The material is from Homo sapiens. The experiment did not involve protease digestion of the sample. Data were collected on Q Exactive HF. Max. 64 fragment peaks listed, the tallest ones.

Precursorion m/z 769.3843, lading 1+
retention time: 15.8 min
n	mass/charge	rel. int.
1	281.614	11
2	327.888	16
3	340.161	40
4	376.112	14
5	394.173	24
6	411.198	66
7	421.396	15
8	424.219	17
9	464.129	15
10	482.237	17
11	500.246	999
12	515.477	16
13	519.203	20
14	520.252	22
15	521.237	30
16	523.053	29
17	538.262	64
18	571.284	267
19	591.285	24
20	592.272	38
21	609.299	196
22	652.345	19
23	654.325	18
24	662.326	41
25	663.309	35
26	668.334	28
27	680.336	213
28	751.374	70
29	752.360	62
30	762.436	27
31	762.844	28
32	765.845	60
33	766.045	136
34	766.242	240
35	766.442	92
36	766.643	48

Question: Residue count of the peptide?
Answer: Residue count: 9.

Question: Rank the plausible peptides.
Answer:
* TPAPGNAAA - 99%

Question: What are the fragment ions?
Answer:
- 340.161: internal APGN
- 411.198: internal PGNAA
- 424.219: b5
- 500.246: y6
- 520.252: b6-H2O
- 521.237: b6-NH3
- 538.262: b6
- 571.284: y7
- 591.285: b7-H2O
- 592.272: b7-NH3
- 609.299: b7
- 652.345: a8
- 662.326: b8-H2O
- 663.309: b8-NH3
- 668.334: y8
- 680.336: b8
- 751.374: precursor-H2O
- 752.360: precursor-NH3

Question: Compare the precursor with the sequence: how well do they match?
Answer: That is an error of +0.5 ppm, since the calculated m/z is 769.3839.